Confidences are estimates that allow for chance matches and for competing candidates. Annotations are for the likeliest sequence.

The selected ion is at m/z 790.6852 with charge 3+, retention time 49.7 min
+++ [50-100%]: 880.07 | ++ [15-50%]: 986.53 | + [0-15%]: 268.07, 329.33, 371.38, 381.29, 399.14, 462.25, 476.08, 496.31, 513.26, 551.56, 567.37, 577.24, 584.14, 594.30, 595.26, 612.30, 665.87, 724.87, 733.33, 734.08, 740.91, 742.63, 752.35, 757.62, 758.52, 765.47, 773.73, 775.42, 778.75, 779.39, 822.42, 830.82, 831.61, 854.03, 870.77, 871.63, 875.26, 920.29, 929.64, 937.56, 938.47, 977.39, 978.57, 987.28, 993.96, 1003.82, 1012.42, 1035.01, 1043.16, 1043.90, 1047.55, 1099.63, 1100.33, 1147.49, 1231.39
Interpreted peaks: 773.73 -> y13 2+, 880.07 -> y15 2+, 929.64 -> y16 2+, 986.53 -> y17 2+, 1043.16 -> y18 2+, 1099.63 -> y19 2+, 399.14 -> b4, 612.30 -> b6, 937.56 -> b9, 778.75 -> b14 2+, 830.82 -> y15-H3PO4 2+, 594.30 -> b6-H2O, 595.26 -> b6-NH3, 938.47 -> b9 iso1
First choice: ATLLNVPDLSDS(ph)IHS(ph)ANASER, about even; or ATLLNVPDLSDS(ph)IHSANAS(ph)ER, less likely; or ATLLNVPDLS(ph)DSIHS(ph)ANASER, less likely; or ATLLNVPDLS(ph)DSIHSANAS(ph)ER, less likely
Positional isomers that this scan does not fully resolve.
Organism: Mus musculus; Neutral mass: 2369.034 Da

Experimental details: Sample: Mus musculus. Tissue protein extracts separated by SDS-PAGE (65 µg), gel slices digested in-gel with trypsin; phosphopeptides enriched by SCX fractionation and IMAC; LC-MS/MS on LTQ-Velos-Orbitrap. Sample conditions: run type: fraction series; material: testis; extract: phosphopeptides, SCX-IMAC enrichment; fraction: 4. Proteolysis: trypsin. Acquired with CID fragmentation. The fragment scans are low resolution (about ±0.5 m/z).